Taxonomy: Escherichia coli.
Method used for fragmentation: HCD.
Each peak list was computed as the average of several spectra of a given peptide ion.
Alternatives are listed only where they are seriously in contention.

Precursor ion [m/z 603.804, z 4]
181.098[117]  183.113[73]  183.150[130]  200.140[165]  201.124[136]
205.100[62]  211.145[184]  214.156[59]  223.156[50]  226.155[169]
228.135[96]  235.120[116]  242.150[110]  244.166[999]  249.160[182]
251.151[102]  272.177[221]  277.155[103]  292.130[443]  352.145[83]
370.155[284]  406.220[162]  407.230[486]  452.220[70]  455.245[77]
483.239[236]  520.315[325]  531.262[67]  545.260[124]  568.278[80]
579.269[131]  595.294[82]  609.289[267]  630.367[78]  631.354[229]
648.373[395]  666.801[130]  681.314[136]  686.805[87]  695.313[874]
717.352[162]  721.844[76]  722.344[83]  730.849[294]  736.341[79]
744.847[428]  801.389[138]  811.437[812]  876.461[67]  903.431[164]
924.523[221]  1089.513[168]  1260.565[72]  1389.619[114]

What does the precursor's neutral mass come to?
Multiplying (m/z − 1.00728) by 4 gives a neutral mass of 2411.187 Da.

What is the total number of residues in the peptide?
19 residues long.

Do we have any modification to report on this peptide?
Yes. Mods: deamidation on N10.

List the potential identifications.
1. MTHLPHWWQN(+0.98)GVIYQIYPK: 0.99

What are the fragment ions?
int LP-CO 183.150, a2 205.100, int LP 211.145, int QI-CO 214.156, int HL-CO 223.156, y2-H2O 226.155, int PH 235.120, int QI 242.150, y2 244.166, int IY-CO 249.160, int HL 251.151, int IY 277.155, int YQ 292.130, b3-H2O 352.145, b3 370.155, y6^2 406.220, y3 407.230, b7^2 452.220, a4 455.245, b4 483.239, y4 520.315, b8^2 545.260, int YQIY 568.278, b9^2 609.289, y5 648.373, b10^2 666.801, b11-NH3^2 686.805, b11^2 695.313, b6 717.352, b12-NH3^2 736.341, b12^2 744.847, b13^2 801.389, y6 811.437, b7 903.431, y7 924.523, b8 1089.513, b11 1389.619

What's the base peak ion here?
mz=244.166; ion=y2; description=the last 2 residues (PK), charge 1+

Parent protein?
Trehalose-6-phosphate hydrolase (treC, P28904), residues 1 to 19.

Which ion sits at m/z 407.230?
The peak at m/z 407.230 is y3: the last 3 residues (YPK), charge 1+.